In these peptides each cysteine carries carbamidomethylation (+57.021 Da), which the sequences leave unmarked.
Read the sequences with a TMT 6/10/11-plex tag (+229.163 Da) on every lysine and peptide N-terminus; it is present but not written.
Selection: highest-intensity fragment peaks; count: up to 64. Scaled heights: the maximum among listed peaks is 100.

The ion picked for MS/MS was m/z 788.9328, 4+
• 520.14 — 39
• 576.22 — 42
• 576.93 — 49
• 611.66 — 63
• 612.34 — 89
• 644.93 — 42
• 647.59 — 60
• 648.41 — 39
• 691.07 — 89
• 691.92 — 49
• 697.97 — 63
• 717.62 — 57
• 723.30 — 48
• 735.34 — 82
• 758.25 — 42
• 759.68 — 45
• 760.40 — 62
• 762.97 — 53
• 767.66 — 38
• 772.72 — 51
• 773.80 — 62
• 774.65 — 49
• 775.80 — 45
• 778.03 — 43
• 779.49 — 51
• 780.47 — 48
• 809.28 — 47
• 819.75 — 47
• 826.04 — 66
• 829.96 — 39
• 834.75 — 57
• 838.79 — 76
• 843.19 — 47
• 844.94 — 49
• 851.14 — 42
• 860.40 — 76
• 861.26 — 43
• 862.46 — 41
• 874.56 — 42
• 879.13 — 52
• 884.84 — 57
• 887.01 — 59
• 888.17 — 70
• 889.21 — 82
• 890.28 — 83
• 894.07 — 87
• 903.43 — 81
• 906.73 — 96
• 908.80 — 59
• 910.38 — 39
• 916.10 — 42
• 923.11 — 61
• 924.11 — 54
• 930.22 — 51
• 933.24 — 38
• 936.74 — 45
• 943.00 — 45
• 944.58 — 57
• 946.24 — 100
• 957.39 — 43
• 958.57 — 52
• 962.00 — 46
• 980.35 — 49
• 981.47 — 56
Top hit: no peptide assigned
Precursor neutral mass: 3151.702 Da

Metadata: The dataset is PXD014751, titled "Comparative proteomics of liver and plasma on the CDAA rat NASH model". The specimen is from Rattus norvegicus. The protease used was trypsin. Note that the data were acquired on Orbitrap Fusion Lumos with CID fragmentation. Fragment masses are of low resolution, good to about 0.5 m/z.